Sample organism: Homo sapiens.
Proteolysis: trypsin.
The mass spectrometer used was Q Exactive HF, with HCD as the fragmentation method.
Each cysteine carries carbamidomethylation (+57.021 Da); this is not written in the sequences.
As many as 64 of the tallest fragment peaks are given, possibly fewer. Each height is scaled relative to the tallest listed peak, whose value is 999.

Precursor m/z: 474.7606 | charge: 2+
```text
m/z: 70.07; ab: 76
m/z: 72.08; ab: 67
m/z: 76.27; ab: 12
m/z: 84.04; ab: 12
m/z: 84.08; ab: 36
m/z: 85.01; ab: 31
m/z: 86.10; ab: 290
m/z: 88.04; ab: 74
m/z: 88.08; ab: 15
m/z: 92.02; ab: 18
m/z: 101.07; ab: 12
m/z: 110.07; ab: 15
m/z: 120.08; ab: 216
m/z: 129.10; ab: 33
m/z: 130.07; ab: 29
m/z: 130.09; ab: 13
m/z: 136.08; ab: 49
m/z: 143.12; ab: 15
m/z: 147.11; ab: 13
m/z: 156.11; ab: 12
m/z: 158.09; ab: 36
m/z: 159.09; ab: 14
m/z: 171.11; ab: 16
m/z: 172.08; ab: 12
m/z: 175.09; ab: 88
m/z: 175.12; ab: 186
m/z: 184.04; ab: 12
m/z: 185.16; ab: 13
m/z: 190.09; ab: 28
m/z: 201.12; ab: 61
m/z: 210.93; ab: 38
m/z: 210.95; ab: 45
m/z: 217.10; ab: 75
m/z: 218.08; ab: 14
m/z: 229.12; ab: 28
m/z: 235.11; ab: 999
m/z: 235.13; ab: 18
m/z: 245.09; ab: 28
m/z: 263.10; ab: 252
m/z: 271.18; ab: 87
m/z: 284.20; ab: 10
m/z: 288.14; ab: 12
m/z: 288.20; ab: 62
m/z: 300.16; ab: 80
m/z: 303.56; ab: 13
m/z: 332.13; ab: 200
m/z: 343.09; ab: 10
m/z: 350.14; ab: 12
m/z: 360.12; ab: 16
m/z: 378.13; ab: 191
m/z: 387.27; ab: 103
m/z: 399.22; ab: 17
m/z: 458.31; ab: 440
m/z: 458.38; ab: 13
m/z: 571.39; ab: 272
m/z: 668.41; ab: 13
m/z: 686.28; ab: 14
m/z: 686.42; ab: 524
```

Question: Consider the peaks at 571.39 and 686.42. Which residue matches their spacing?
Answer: The observed gap, 115.03, agrees with the residue mass of aspartate (D), 115.03.

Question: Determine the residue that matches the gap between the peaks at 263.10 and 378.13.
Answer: Observed 115.03, residue mass 115.03, matched to aspartate (D).

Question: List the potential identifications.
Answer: {"DFDIAVLR": "near certain"}

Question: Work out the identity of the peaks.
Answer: y1 175.12, y2 288.20, y3 387.27, y4 458.31, y5 571.39, y6 686.42, b2 263.10, b3 378.13, y1-NH3 158.09, y2-NH3 271.18, y6-H2O 668.41, b2-H2O 245.09, b3-H2O 360.12, a1 88.04, a2 235.11, internal-AV-CO 143.12, internal-AV 171.11, internal-DI-CO 201.12, internal-DI 229.12, internal-IAV 284.20, internal-DIA 300.16, internal-DIAV 399.22, immonium V 72.08, immonium L/I 86.10, immonium F 120.08

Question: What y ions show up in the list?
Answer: y1, y2, y3, y4, y5 and y6.

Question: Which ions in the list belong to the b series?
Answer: b2 and b3.